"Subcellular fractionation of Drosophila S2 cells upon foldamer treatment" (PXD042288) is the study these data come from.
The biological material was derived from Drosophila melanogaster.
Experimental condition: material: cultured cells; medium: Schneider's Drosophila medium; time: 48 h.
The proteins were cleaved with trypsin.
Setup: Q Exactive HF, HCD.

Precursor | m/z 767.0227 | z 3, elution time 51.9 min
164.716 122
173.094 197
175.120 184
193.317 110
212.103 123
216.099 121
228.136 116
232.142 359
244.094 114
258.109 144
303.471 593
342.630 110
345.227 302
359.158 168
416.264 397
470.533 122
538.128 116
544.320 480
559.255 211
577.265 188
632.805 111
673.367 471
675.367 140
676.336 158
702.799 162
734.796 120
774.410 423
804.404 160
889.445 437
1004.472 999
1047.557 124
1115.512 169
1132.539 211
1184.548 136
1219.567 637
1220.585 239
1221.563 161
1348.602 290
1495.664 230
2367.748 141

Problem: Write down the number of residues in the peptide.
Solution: Peptide length = 21 residues.

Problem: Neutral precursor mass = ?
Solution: Mass (neutral) 2298.046 Da, computed as (m/z − 1.00728) × 3.

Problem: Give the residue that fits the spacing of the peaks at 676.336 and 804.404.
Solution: Gap of 128.068 observed, consistent with residue mass 128.059 for glutamine (Q).

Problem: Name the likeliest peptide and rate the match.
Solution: {"ATGEAFVQFESQDDTEQALGR": "99%"}

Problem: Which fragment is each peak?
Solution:
mz,ion
173.09,b2
175.12,y1
212.10,b3-H2O
216.10,internal SQ
228.14,internal VQ
232.14,y2
244.09,internal QD
258.11,internal EQ
345.23,y3
359.16,b4
416.26,y4
544.32,y5
559.26,b6-H2O
577.27,b6
673.37,y6
676.34,b7
774.41,y7
804.40,b8
889.45,y8
1004.47,y9
1115.51,y10-NH3
1132.54,y10
1219.57,y11
1348.60,y12
1495.66,y13

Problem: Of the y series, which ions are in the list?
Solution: y1, y2, y3, y4, y5, y6, y7, y8, y9, y10, y11, y12 and y13.

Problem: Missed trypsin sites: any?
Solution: Count: 0.

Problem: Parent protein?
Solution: Glorund, isoform D (glo, A0ACD4DAT6), residues 188 to 208.

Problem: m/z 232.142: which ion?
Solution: m/z 232.142 represents y2, namely the last 2 residues (GR), charge 1+.